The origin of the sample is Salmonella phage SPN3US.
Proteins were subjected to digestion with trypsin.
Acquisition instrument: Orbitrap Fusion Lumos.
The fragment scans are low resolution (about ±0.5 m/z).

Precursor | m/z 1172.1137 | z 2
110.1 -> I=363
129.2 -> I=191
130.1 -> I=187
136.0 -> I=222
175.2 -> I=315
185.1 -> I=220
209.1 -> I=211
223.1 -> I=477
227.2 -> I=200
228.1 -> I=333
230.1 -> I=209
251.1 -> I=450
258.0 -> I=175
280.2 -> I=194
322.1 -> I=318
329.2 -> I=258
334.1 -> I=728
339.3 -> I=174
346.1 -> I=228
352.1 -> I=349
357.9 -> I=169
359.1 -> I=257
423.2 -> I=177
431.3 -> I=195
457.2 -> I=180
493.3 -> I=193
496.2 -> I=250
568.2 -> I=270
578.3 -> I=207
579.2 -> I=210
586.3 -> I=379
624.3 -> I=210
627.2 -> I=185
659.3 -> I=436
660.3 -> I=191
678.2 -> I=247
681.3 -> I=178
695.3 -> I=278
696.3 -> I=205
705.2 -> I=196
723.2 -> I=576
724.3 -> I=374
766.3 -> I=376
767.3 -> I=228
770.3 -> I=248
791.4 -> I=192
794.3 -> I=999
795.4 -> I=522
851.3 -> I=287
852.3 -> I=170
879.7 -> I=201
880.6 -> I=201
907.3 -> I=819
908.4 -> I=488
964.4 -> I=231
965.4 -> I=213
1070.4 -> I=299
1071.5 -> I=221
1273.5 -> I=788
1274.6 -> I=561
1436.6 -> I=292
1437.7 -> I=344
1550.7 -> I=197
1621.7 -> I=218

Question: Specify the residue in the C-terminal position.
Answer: Arginine, R.

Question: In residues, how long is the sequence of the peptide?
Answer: Length: 20 residues.

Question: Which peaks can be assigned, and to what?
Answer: 431.3 y4, 578.3 y5 +F, 851.3 y7 +SW, 964.4 y8 +I, 1273.5 y11 +PLV, 1436.6 y12 +Y, 879.7 y15^2+ +HAI, 228.1 b2 +VQ, 329.2 b3 +T, 457.2 b4 +Q, 586.3 b5 +E, 723.2 b6 +H, 794.3 b7 +A, 907.3 b8 +I, 1070.4 b9 +Y, 568.2 b5-H2O, 705.2 b6-H2O, 695.3 a6, 766.3 a7, 110.1 imm H, 136.0 imm Y, 795.4 b7 M+1, 852.3 y7 M+1, 908.4 b8 M+1, 1071.5 b9 M+1, 1274.6 y11 M+1

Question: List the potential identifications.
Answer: VQTQEHAIYPLVISWFAQGR [0.99]

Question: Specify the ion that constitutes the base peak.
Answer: m/z 794.3 represents b7, namely the first 7 residues (VQTQEHA), charge 1+.

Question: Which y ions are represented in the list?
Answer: y4, y5, y7, y8, y11, y12 and y15.